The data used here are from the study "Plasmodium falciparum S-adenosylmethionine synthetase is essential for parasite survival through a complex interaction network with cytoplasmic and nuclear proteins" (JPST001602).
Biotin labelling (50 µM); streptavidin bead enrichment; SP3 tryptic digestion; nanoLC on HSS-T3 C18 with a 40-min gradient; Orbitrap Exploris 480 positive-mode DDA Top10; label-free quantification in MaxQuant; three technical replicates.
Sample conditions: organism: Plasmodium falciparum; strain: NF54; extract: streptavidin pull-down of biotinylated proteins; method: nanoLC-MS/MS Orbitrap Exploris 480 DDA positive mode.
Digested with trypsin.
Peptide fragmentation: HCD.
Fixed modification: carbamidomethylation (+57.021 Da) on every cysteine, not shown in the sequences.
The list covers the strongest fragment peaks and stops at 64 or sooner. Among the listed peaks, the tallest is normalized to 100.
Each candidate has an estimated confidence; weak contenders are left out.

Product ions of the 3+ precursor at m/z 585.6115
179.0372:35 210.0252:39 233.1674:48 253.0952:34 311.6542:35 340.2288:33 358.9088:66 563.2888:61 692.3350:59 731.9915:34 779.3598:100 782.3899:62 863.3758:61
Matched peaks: 233.1674 is a2, 563.2888 is y5, 692.3350 is y6, 779.3598 is y7, 863.3758 is b7
Call: FLKDDDELSEADVMK (confidence 90%)
Theoretical neutral mass: 1753.8080 Da | Share of listed intensity explained: 49%